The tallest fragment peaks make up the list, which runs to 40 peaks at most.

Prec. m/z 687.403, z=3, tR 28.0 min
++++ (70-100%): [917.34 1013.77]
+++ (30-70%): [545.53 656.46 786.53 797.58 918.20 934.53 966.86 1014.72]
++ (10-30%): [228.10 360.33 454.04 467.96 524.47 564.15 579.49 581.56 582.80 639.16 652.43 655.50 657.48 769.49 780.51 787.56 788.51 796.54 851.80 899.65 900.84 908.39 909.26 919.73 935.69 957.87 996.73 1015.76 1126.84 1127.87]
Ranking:
1. KVIEQAQHINLLQK(cam)NVK (confidence 0.85)
Modified residues: carbamidomethylation on K14
Share of listed intensity explained: 77%
Bond coverage: 9 of 16
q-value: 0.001
Order taken from the database: I3-Q7, L12-Q13, N15-K17
Peak assignments:
m/z 917.34: y15²⁺
m/z 1013.77: y8
m/z 797.58: b7
m/z 786.53: y6
m/z 934.53: b8
m/z 1014.72: y8 iso1
m/z 545.53: y4
m/z 656.46: y5-NH3
m/z 966.86: y16²⁺
m/z 899.65: y7
m/z 655.50: y5-H2O
m/z 787.56: y6 iso1
m/z 581.56: b10²⁺
m/z 935.69: b8 iso1
m/z 900.84: y7 iso1
m/z 1126.84: y9
m/z 652.43: b6-NH3
m/z 228.10: b2 or y2-H2O
m/z 564.15: y9²⁺
m/z 957.87: b16²⁺ or y16-H2O²⁺
m/z 769.49: y6-NH3 or a7
m/z 524.47: b9²⁺
m/z 780.51: b7-NH3
m/z 1127.87: y9 iso1
m/z 360.33: y3
m/z 467.96: b8²⁺
m/z 908.39: b15²⁺ or y15-H2O²⁺

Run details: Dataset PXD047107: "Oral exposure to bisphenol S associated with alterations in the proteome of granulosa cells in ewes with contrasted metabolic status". Sample source (organism): Ovis aries. Experimental condition: strain: Ile-de-France; material: granulosa cells from preovulatory follicles; fraction: gel band 3. The protein sample was treated with trypsin for digestion. Acquired on LTQ Orbitrap Velos. Expect fragment mass errors of up to 0.5 m/z.